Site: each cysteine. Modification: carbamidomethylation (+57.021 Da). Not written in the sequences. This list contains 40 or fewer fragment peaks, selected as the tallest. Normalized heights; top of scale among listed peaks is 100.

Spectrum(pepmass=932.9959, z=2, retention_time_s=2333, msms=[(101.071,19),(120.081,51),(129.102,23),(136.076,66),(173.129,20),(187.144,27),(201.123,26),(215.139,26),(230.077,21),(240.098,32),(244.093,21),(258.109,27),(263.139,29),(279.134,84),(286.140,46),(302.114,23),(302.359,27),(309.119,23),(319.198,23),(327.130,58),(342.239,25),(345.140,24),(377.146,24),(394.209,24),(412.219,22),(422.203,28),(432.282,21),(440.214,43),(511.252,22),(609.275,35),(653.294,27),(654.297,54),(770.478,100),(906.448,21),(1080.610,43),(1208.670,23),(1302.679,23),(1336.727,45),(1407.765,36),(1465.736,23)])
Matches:
1. EQSIAGAQFYPGAIITAK [near certain]
Theoretical neutral mass: 1863.9731 Da
Precursor mass error: +2.2 ppm
Specificity: one end was not made by the enzyme
Peak labels:
770.478: y8
136.076: Imm-Y
327.130: b3-H2O
120.081: Imm-F
1336.727: y13
1080.610: y10
440.214: b4-H2O
1407.765: y14
240.098: b2-H2O
258.109: b2
187.144: int(IT-CO)
201.123: y2-NH3
215.139: int(IT)
345.140: b3
1208.670: y11
129.102: y1-H2O
319.198: y3
511.252: b5-H2O
432.282: y4
101.071: Imm-Q

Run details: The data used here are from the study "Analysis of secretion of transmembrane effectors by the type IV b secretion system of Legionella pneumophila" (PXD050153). Source organism: Legionella pneumophila. The protease here was trypsin. MS instrument: Q Exactive | fragmentation: HCD.